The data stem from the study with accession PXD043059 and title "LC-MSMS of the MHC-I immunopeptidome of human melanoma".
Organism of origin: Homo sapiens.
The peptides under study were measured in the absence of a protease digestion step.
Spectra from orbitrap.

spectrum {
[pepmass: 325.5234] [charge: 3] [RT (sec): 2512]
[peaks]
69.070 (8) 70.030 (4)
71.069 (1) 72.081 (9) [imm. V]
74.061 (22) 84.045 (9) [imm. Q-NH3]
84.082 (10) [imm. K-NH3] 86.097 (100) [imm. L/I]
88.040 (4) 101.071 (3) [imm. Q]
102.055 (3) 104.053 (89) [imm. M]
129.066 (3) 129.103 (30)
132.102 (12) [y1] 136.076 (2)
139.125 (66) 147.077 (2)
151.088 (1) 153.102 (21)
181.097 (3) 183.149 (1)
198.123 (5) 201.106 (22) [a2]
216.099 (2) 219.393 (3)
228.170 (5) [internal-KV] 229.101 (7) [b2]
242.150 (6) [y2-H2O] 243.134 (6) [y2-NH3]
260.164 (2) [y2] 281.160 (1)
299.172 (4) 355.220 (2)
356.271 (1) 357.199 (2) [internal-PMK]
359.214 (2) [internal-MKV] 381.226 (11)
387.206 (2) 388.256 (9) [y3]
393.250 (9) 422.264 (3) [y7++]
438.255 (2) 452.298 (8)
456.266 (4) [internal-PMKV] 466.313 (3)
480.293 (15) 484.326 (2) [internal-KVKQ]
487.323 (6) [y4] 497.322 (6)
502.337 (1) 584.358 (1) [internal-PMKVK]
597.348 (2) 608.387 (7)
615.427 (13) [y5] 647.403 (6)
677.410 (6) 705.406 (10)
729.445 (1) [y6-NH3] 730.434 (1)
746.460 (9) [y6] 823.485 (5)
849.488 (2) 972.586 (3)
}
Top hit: MPMKVKQL
Probability correct: 99%
Formula: C43H79N11O10S2 | Precursor error: +3.2 ppm | Matched intensity: 54% | Bonds covered: 7 of 7 | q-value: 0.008 | From protein: Nuclear pore complex protein Nup205 (NUP205, Q92621) | Residues: 403-410